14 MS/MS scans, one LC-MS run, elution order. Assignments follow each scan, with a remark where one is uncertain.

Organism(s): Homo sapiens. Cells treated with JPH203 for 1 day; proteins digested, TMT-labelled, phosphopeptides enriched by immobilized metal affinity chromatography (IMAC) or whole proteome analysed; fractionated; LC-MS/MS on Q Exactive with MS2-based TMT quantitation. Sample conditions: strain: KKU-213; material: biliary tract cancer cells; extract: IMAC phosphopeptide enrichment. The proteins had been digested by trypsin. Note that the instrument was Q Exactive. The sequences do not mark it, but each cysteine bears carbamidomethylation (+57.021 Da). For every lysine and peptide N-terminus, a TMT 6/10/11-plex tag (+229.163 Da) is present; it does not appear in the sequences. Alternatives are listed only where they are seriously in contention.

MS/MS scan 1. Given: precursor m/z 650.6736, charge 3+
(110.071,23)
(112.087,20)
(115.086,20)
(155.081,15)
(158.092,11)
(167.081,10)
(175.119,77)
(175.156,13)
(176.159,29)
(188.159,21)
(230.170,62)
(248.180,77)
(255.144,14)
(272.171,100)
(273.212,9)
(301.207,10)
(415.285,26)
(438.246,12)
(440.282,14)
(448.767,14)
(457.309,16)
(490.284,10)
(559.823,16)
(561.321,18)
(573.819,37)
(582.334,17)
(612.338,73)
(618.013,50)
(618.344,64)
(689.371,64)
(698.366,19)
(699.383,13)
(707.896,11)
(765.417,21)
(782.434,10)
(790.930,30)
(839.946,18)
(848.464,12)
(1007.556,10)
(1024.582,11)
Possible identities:
  ARPGGGGPQRPGPPS(ph)PR (0.99)
Mods: phosphorylation on S15
Matched peaks:
112.087	R-17 immonium
155.081	int. PG
158.092	y1-17
175.119	y1
230.170	whole tag
255.144	y2-17
272.171	y2
273.212	a1
301.207	b1
438.246	y4-98
440.282	b2-17
457.309	b2
573.819	b10-17(2+)
582.334	b10(2+)
618.013	parent-98(3+)
618.344	parent-98(3+) iso1
689.371	y7-98
698.366	y15-98(2+)
699.383	b13-17(2+)
707.896	b13(2+)
765.417	b7-17
790.930	b15-98(2+)
1007.556	b9

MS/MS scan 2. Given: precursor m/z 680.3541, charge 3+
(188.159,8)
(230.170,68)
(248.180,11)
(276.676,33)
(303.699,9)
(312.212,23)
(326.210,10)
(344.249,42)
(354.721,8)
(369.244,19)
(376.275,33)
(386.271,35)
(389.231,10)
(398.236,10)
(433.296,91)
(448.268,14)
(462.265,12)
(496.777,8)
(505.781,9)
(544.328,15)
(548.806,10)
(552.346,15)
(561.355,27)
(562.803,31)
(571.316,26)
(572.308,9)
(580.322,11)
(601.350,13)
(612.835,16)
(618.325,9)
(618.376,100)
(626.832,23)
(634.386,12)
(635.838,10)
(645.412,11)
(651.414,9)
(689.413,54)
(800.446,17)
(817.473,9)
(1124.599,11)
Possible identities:
  RPS(ph)VGSQSNQAGQGK (0.99)
Mods: phosphorylation on S3
Matched peaks:
230.170	whole tag
276.676	b3-98(2+)
326.210	b4-98(2+)
354.721	b5-98(2+)
376.275	y1
386.271	b1
398.236	b6-98(2+)
433.296	y2
462.265	b7-98(2+)
505.781	b8-98(2+)
544.328	y3-17
552.346	b3-98
561.355	y3
562.803	b9-98(2+)
601.350	y4-17
618.376	y4
626.832	b10-98(2+)
651.414	b4-98
689.413	y5
800.446	y6-17
817.473	y6
1124.599	b9-98

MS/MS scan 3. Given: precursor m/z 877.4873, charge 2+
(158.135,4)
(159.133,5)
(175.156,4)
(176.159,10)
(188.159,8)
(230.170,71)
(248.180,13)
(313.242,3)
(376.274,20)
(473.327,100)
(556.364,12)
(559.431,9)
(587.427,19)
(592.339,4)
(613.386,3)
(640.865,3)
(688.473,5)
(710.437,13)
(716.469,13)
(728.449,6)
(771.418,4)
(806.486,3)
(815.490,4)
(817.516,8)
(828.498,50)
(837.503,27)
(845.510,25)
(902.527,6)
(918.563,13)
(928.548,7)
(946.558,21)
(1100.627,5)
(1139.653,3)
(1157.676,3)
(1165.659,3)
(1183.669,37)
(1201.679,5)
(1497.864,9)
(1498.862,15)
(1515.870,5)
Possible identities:
  KEETPGT(ph)PK (0.99)
Mods: phosphorylation on T7
Matched peaks:
230.170	whole tag
376.274	y1
473.327	y2
556.364	y3-98
559.431	a1
587.427	b1
592.339	b7-98(2+)
613.386	y4-98
640.865	b8-98(2+)
688.473	a2
710.437	y5-98
716.469	b2
817.516	a3
828.498	parent-98(2+)
845.510	b3
918.563	a4
928.548	b4-18
946.558	b4
1100.627	b6
1183.669	b7-98

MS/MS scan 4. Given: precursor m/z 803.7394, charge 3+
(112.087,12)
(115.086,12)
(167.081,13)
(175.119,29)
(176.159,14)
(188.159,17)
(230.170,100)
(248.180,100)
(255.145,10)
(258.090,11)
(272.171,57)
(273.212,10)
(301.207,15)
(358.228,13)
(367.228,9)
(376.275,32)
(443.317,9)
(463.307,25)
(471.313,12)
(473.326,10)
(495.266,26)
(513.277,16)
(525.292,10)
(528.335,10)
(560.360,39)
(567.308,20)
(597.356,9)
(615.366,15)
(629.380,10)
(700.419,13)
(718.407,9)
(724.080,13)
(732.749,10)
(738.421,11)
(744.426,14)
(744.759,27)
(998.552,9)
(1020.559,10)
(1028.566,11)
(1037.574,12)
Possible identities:
  AGLGSPERPPKTS(ph)PGS(ph)PR (0.60)
  AGLGSPERPPKT(ph)S(ph)PGSPR (0.15)
  AGLGSPERPPKT(ph)SPGS(ph)PR (0.10)
The peaks do not settle the modification site.
Matched peaks under the best match:
112.087	R-17 immonium
175.119	y1
230.170	whole tag
255.145	y2-17
272.171	y2
273.212	a1
301.207	b1
358.228	b2
443.317	a3
471.313	b3
495.266	y5-98
528.335	b4
597.356	b5-18
615.366	b5

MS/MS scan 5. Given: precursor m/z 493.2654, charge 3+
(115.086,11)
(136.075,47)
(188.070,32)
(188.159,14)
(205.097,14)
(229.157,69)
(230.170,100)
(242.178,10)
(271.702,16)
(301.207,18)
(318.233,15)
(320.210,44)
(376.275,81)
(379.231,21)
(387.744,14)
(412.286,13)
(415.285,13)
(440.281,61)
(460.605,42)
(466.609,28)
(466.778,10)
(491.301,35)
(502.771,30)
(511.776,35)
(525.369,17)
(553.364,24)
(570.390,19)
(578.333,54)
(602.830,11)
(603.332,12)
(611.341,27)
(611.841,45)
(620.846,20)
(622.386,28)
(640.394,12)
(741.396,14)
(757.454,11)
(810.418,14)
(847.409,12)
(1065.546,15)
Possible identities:
  ARLS(ph)YSDK (0.99)
Mods: phosphorylation on S4
Matched peaks:
136.075	Y immonium
229.157	b2(2+)
230.170	whole tag
301.207	b1
320.210	b4-98(2+)
376.275	y1
440.281	b2-17
460.605	parent-98(3+)
491.301	y2
502.771	b7-98(2+)
553.364	b3-17
570.390	b3
578.333	y3
741.396	y4
810.418	y5-98

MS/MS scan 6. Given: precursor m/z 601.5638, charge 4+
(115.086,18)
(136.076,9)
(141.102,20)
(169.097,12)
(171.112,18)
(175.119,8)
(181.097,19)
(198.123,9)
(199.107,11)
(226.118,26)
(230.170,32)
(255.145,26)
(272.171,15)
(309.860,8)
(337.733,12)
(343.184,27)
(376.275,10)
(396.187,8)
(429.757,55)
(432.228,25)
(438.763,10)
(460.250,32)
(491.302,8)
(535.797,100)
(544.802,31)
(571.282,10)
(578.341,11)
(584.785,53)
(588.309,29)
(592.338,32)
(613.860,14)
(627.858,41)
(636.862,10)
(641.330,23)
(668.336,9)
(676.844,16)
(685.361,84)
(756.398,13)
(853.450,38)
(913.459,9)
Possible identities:
  SDKS(ph)PDLAPTPAPQSTPR (0.98)
Mods: phosphorylation on S4
Matched peaks:
141.102	int. AP-28
169.097	int. AP
171.112	int. PT-28
175.119	y1
181.097	int. PT-18
198.123	int. PQ-28
199.107	int. PT
226.118	int. PQ
230.170	whole tag
255.145	y2-17
272.171	y2
343.184	y6(2+)
429.757	b4-98(2+)
432.228	b2
460.250	y4
535.797	b6-98(2+)
571.282	y5-17
584.785	b6(2+)
588.309	y5
592.338	b7-98(2+)
627.858	b8-98(2+)
641.330	b7(2+)
668.336	y6-17
676.844	b8(2+)
685.361	y6
756.398	y7
853.450	y8

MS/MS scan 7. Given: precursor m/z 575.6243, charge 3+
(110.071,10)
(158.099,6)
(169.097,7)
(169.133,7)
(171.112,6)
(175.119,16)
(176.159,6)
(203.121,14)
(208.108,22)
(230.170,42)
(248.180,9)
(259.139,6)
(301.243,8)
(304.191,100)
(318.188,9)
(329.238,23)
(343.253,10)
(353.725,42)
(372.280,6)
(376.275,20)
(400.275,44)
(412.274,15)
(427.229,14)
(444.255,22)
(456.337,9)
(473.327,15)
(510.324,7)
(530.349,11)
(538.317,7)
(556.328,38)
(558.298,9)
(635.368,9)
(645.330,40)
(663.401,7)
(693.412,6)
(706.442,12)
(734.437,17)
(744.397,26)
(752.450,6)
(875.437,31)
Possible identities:
  VASS(ph)PVMVSNPATR (0.85)
  VAS(ph)SPVMVSNPATR (0.15)
The peaks do not settle the modification site.
Mods: phosphorylation on S4
Matched peaks under the best match:
169.097	int. PA
175.119	y1
230.170	whole tag
259.139	y2-17
301.243	a1
329.238	b1
372.280	a2
400.275	b2
427.229	y4-17
444.255	y4
556.328	b4-98
558.298	y5
645.330	y6
744.397	y7
752.450	b6-98
875.437	y8

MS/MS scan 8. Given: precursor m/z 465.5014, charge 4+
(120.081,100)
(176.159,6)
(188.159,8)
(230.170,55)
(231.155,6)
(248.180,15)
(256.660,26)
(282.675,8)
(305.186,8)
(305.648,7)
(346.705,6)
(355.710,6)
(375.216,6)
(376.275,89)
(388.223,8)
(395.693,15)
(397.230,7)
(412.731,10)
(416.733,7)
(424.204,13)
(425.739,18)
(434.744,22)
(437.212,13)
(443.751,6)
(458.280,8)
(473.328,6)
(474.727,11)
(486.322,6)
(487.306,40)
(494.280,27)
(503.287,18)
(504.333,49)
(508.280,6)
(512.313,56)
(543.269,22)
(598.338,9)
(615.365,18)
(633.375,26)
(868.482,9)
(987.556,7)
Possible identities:
  RGS(ph)PTTGFIEQK (0.99)
Mods: phosphorylation on S3
Matched peaks:
120.081	F immonium
230.170	whole tag
256.660	b3-98(2+)
305.186	b4-98(2+)
305.648	b3(2+)
355.710	b5-98(2+)
376.275	y1
395.693	b5-18(2+)
434.744	b7-98(2+)
474.727	b7-18(2+)
486.322	y2-18
487.306	y2-17
504.333	y2
508.280	b8-98(2+)
512.313	b3-98
615.365	y3-18
633.375	y3
868.482	b7-98

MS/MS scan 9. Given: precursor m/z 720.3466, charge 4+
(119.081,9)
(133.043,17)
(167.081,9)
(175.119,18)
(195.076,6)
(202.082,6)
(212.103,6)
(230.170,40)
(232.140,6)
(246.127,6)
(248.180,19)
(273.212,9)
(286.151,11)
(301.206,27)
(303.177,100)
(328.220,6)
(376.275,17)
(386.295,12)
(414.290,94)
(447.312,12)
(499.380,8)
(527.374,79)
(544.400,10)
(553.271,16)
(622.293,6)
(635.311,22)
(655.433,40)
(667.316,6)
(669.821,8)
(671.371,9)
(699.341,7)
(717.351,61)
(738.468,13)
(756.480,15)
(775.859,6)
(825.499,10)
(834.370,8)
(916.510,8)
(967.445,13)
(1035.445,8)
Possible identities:
  ALIQTCLNSPDS(ph)PPRSDPTTDQR (0.95)
Mods: phosphorylation on S12
Matched peaks:
133.043	C(cam) immonium
175.119	y1
202.082	int. NS
230.170	whole tag
273.212	a1
286.151	y2-17
301.206	b1
303.177	y2
386.295	a2
414.290	b2
499.380	a3
527.374	b3
553.271	int. PPRSD
635.311	y11(2+)
655.433	b4
669.821	y12-98(2+)
699.341	y6-18
717.351	y6
738.468	b5-18
756.480	b5
775.859	y14-98(2+)
916.510	b6

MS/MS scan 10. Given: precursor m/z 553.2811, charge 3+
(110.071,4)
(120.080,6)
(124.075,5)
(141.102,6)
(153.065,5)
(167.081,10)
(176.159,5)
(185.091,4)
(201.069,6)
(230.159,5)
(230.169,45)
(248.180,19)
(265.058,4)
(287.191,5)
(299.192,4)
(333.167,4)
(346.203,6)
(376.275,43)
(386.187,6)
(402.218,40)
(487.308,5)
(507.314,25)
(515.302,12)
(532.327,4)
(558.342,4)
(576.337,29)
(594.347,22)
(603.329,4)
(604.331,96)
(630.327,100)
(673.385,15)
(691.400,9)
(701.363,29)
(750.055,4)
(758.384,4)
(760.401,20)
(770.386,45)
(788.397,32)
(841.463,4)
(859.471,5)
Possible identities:
  GDLDAS(ph)VPSMK (0.85)
  GDLDASVPS(ph)MK (0.10)
The peaks do not settle the modification site.
Mods: phosphorylation on S6
Matched peaks under the best match:
167.081	int. PS-18
185.091	int. PS
230.169	whole tag
287.191	b1
346.203	y4(2+)
376.275	y1
402.218	b2
487.308	a3
507.314	y2
515.302	b3
576.337	y3-18
594.347	y3
630.327	b4
673.385	y4-18
691.400	y4
701.363	b5
770.386	b6-98

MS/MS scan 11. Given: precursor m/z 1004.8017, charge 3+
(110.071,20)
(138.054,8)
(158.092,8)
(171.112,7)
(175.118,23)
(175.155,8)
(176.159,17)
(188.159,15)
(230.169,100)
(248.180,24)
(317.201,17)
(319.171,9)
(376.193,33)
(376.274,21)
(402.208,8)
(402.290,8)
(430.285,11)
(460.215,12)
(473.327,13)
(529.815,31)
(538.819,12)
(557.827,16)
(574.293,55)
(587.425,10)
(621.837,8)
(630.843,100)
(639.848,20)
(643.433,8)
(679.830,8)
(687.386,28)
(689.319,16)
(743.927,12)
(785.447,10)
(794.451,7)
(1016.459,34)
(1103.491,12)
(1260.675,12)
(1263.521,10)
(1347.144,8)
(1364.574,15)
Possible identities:
  SLSKS(ph)DSDLLTCSPTEDATM(ox)GSR (0.35)
  SLSKSDS(ph)DLLTCSPTEDATM(ox)GSR (0.25)
  SLS(ph)KSDSDLLTCSPTEDATM(ox)GSR (0.25)
The peaks do not settle the modification site.
Matched peaks under the best match:
158.092	y1-17
175.118	y1
230.169	whole tag
317.201	b1
319.171	y3
402.208	y4-64
402.290	a2
430.285	b2
529.815	b6-98(2+)
574.293	y6-64
630.843	b8-98(2+)
679.830	b8(2+)
687.386	b9-98(2+)
689.319	y7-64
743.927	b10-98(2+)
794.451	b11-98(2+)
1016.459	y10-64
1103.491	y11-64
1260.675	b8-98
1263.521	y12-64
1364.574	y13-64

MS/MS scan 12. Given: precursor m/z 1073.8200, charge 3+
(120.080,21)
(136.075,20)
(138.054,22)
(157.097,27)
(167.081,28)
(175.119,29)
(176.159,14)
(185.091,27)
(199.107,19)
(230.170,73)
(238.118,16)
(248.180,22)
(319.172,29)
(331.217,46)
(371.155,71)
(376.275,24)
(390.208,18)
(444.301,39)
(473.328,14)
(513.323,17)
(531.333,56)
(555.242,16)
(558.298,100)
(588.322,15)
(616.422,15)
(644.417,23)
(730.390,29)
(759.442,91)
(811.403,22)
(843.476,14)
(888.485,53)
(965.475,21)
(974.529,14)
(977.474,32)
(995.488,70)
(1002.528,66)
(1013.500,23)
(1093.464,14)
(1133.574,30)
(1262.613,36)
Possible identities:
  TISIDENMEPSPTGDFYPSPSS(ph)PAAGSR (0.75)
  TISIDENMEPSPTGDFYPSPS(ph)SPAAGSR (0.15)
The peaks do not settle the modification site.
Matched peaks under the best match:
120.080	F immonium
136.075	Y immonium
157.097	int. PS-28
167.081	int. PS-18
175.119	y1
185.091	int. PS
199.107	int. PT
230.170	whole tag
319.172	y3
331.217	b1
371.155	int. PTGD
390.208	y4
444.301	b2
513.323	b3-18
531.333	b3
555.242	int. PSPTGD
558.298	y6
616.422	a4
644.417	b4
759.442	b5
811.403	y9-98
888.485	b6
974.529	a7
995.488	y11-98
1002.528	b7
1093.464	y11
1133.574	b8
1262.613	b9

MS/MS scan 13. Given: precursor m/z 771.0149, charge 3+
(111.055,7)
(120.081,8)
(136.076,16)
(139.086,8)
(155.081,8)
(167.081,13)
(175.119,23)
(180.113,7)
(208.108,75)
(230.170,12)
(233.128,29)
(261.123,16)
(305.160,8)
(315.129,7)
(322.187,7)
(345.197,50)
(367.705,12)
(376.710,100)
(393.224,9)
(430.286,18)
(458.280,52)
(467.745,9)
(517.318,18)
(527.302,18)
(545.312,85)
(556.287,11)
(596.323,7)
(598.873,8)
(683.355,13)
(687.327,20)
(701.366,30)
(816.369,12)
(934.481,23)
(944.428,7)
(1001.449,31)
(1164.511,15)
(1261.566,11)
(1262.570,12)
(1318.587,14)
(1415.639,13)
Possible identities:
  DLSSS(ph)PPGPYGQEMYAFR (0.75)
  DLSS(ph)SPPGPYGQEMYAFR (0.25)
The peaks do not settle the modification site.
Matched peaks under the best match:
120.081	F immonium
136.076	Y immonium
155.081	int. PG
175.119	y1
230.170	whole tag
233.128	int. PY-28
261.123	int. PY
305.160	y2-17
315.129	int. GQE
322.187	y2
345.197	b1
393.224	y3
430.286	a2
458.280	b2
517.318	a3
527.302	b3-18
545.312	b3
556.287	y4
687.327	y5
701.366	b5-98
816.369	y6
944.428	y7
1001.449	y8
1164.511	y9
1261.566	y10
1262.570	y10 iso1
1318.587	y11
1415.639	y12

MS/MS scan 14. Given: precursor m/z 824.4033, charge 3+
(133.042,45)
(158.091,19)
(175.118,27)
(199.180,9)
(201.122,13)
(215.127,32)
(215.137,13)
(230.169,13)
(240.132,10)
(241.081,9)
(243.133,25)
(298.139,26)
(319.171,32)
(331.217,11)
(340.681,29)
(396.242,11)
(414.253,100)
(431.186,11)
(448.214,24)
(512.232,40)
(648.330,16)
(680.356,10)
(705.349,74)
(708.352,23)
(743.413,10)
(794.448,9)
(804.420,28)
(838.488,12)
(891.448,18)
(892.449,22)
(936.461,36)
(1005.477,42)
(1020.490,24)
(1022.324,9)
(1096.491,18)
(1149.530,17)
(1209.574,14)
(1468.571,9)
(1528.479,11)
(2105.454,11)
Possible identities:
  TT(ph)PVDLCLLEESVGSLEGSR (0.98)
Mods: phosphorylation on T2
Matched peaks:
133.042	C(cam) immonium
158.091	y1-17
175.118	y1
201.122	int. SL
215.137	int. LE-28
230.169	whole tag
243.133	int. LE
319.171	y3
331.217	b1
414.253	b2-98
431.186	y4-17
448.214	y4
512.232	b2
648.330	y6
680.356	a4
705.349	y7
708.352	b4
804.420	y8
838.488	b6-98
891.448	y9
936.461	b6
1020.490	y10
1096.491	b7
1149.530	y11
1209.574	b8